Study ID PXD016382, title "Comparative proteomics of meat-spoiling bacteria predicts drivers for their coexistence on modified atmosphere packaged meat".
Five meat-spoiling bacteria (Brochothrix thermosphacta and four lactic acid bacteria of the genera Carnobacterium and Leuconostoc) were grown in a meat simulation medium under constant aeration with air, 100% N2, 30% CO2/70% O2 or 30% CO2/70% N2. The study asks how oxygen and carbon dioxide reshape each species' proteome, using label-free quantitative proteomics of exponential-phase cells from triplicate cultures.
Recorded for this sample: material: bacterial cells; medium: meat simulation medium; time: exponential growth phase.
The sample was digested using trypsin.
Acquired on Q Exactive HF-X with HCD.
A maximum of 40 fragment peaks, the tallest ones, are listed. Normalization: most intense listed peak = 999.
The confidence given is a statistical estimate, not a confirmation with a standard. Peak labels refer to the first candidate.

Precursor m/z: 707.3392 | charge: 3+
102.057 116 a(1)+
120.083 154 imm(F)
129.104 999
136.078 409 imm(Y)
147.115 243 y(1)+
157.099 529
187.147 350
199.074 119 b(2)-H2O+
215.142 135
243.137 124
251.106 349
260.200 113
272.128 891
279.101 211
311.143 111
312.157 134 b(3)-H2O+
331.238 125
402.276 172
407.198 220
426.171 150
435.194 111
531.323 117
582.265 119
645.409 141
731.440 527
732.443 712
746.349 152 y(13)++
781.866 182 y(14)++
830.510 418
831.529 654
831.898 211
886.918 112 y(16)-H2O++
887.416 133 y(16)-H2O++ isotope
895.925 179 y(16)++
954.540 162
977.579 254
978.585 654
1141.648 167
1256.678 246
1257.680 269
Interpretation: ESLEVAPAVAEYLTFDAEK with a calcium ion in place of two protons (+37.947 Da); the site is not settled (unlikely)
Observed mass: 2118.996 Da